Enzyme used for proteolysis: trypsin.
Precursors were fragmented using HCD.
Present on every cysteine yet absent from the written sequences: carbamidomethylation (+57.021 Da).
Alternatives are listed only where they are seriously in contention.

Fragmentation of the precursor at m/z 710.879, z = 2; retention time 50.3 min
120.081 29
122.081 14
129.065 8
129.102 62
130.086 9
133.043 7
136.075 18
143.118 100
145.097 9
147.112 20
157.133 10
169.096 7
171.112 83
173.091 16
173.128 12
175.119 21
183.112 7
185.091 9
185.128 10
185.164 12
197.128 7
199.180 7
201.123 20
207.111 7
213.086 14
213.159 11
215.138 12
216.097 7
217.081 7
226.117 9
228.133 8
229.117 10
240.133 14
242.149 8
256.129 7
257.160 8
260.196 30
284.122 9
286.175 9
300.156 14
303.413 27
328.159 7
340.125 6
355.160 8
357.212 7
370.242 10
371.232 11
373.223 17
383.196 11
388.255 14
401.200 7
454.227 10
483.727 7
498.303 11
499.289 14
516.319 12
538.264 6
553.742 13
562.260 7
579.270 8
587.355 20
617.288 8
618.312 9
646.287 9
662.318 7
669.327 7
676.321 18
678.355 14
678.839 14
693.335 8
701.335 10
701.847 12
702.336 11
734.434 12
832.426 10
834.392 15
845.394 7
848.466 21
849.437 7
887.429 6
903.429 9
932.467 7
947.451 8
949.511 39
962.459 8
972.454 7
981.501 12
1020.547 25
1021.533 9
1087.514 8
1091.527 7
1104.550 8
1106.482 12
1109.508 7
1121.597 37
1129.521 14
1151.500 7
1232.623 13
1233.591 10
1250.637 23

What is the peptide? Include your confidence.
AVETATNFAQQKL
Probability correct: 99%

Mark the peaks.
120.081 [imm F], 143.118 [a2], 145.097 [internal TA-CO], 171.112 [b2], 173.091 [internal TA], 201.123 [internal VE-CO], 216.097 [internal TN], 229.117 [internal VE], 257.160 [internal QK], 260.196 [y2], 300.156 [b3], 328.159 [internal AQQ], 370.242 [y3-H2O], 371.232 [y3-NH3], 383.196 [b4-H2O], 388.255 [y3], 401.200 [b4], 454.227 [b5-H2O], 498.303 [y4-H2O], 499.289 [y4-NH3], 516.319 [y4], 587.355 [y5], 669.327 [b7-H2O], 834.392 [b8], 848.466 [y7], 887.429 [b9-H2O], 949.511 [y8], 1020.547 [y9], 1121.597 [y10], 1232.623 [y11-H2O], 1233.591 [y11-NH3], 1250.637 [y11]

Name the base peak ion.
Ion a2 is the peak at m/z 143.118: the first 2 residues (AV), charge 1+, minus CO.

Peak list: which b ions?
b2, b3, b4 and b8.

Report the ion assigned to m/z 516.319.
That's y4 at m/z 516.319, in other words the last 4 residues (QQKL), charge 1+.

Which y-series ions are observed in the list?
y2, y3, y4, y5, y7, y8, y9, y10 and y11.